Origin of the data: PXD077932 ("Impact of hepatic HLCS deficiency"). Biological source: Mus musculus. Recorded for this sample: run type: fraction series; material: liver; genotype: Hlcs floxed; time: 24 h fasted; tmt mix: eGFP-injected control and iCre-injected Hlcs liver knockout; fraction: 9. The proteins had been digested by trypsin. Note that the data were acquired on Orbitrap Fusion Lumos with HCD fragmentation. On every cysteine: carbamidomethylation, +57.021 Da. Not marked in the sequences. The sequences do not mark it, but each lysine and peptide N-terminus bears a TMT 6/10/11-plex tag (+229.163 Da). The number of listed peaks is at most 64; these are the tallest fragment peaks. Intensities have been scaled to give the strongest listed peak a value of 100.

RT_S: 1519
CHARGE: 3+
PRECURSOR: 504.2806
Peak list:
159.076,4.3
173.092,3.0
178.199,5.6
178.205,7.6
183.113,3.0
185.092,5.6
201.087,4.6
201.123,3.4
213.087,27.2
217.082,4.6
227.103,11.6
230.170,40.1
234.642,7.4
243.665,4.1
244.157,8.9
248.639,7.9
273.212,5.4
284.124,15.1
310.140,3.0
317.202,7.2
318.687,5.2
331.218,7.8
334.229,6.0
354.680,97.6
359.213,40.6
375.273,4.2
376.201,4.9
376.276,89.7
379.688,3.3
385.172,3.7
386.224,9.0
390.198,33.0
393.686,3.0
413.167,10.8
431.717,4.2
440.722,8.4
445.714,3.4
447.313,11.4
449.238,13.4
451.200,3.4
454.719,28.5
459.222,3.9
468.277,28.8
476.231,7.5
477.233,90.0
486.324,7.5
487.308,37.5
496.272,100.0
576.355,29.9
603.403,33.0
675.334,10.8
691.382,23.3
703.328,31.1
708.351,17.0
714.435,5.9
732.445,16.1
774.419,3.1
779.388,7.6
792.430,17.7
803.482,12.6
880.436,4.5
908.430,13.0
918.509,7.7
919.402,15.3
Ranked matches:
- EHPDAEVQK (almost certain, 99%)
Mods: only the fixed ones | Molecular formula: C60[13C]8H109N15[15N]2O21 | Theoretical neutral mass: 1509.8193 Da | Precursor error: +0.4 ppm | Intensity explained: 65% | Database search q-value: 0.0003 | Protein match: Thiopurine S-methyltransferase (Tpmt, O55060)
Assignments:
173.092 → internal-AE-CO
185.092 → internal-PD-CO
201.087 → internal-AE
213.087 → internal-PD
230.170 → whole tag
244.157 → y2-NH3++
248.639 → b2++
284.124 → internal-PDA
331.218 → a1
354.680 → b4++
359.213 → b1
376.276 → y1
390.198 → b5++
413.167 → internal-PDAE
445.714 → b6-H2O++
454.719 → b6++
468.277 → a2
486.324 → y2-H2O
487.308 → y2-NH3
496.272 → b2
603.403 → y3
708.351 → b4
714.435 → y4-H2O
732.445 → y4
779.388 → b5
803.482 → y5
880.436 → a6
908.430 → b6
918.509 → y6